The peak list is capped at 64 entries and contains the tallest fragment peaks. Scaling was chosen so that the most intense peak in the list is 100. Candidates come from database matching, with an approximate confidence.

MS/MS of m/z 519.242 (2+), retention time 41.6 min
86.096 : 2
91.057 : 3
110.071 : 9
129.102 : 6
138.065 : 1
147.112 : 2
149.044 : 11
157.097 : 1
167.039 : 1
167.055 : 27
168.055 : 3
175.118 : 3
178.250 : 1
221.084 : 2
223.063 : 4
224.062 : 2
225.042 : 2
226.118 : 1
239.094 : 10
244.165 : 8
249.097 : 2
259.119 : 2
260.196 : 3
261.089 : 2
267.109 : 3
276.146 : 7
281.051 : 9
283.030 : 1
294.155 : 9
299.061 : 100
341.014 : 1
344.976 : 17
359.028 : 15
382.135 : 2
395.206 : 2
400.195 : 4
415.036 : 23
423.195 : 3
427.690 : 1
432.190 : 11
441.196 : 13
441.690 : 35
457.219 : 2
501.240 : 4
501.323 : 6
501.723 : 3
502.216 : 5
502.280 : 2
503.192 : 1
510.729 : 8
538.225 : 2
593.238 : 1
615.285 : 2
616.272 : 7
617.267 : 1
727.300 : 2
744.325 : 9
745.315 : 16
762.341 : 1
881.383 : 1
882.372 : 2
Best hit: GVHQDPNDR, probability 0.70
Neutral mass: 1036.469 Da
What each peak is: 441.196 [y(7)^2], 110.071 [immonium H], 294.155 [b(3)], 744.325 [y(6)], 510.729 [p-NH3^2], 276.146 [b(3)-H2O], 616.272 [y(5)], 129.102 [a(2)], 501.240 [y(4)], 175.118 [y(1)], 727.300 [y(6)-NH3], 157.097 [b(2)], 881.383 [y(7)], 617.267 [b(6)-NH3]

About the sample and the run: Experimental condition: organism: Saccharomyces cerevisiae. The enzyme used for digestion was trypsin. Method used for fragmentation: HCD.